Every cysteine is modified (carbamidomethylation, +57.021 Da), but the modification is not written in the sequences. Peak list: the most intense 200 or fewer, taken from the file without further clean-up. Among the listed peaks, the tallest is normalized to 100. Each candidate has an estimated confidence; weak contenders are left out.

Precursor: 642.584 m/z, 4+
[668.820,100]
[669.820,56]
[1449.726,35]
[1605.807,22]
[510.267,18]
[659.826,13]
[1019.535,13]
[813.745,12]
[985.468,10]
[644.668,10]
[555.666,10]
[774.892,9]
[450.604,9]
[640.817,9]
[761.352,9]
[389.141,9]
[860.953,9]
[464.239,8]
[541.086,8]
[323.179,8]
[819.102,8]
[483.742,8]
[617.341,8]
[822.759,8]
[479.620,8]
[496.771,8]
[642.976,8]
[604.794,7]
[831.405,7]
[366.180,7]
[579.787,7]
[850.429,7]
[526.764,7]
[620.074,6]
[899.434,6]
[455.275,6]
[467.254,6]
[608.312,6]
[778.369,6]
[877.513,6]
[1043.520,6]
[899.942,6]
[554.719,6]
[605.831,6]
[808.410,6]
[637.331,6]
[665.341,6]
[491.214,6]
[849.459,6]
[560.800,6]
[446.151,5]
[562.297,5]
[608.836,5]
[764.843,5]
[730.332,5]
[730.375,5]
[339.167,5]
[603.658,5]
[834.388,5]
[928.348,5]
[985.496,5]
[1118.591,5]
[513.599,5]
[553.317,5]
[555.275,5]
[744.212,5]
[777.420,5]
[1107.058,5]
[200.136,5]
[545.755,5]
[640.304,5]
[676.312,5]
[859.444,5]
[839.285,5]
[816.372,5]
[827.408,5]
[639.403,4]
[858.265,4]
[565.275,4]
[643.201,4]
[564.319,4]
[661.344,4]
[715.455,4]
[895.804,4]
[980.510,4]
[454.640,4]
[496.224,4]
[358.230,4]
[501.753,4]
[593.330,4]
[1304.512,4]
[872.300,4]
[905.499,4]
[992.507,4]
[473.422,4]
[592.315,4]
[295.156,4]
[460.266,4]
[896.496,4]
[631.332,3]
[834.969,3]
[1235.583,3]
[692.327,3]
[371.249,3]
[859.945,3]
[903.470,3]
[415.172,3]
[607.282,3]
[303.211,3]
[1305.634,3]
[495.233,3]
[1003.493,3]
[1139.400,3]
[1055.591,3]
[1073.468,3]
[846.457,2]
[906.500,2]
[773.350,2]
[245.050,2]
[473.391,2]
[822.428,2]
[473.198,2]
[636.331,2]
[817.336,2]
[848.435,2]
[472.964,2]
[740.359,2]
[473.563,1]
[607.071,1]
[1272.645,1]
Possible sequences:
#1 NQIVHEGAIGVLGATDEQKLEM[Oxidation]AK: 0.90
Mods: oxidation on M22 | Formula: C109H183N31O38S | Calculated monoisotopic mass: 2566.3061 Da | Matched intensity: 33% | Protein: Membrane protein insertase YidC (yidC, B8H1E8) | Residues: 221-244 | Organism: Caulobacter vibrioides | Stretches of unproven order: N1-H5, E6-G7, A8-I9, T15-D16, E17-K24
Assignments: [(992.51, "y8"), (604.79, "y10++"), (640.30, "y11++"), (668.82, "y12++"), (1449.73, "y13"), (774.89, "y14++"), (1605.81, "y15"), (592.32, "b5"), (778.37, "b7"), (1019.54, "b10"), (510.27, "b10++"), (1118.59, "b11"), (200.14, "y2-H2O"), (295.16, "y5-H2O++"), (545.76, "y9-NH3++"), (608.31, "y11-CH4SO++"), (1272.65, "y12-CH4SO"), (659.83, "y12-H2O++"), (339.17, "b3-NH3"), (761.35, "b7-NH3"), (831.41, "b8-H2O"), (501.75, "b10-NH3++"), (636.33, "b13-NH3++"), (564.32, "a5")]

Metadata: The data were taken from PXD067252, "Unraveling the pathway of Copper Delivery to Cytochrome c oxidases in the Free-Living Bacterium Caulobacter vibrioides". Source species: Caulobacter vibrioides NA1000. Experimental condition: strain: NA1000; material: whole cells. Proteolysis was carried out with trypsin. Instrument for these spectra: timsTOF Pro.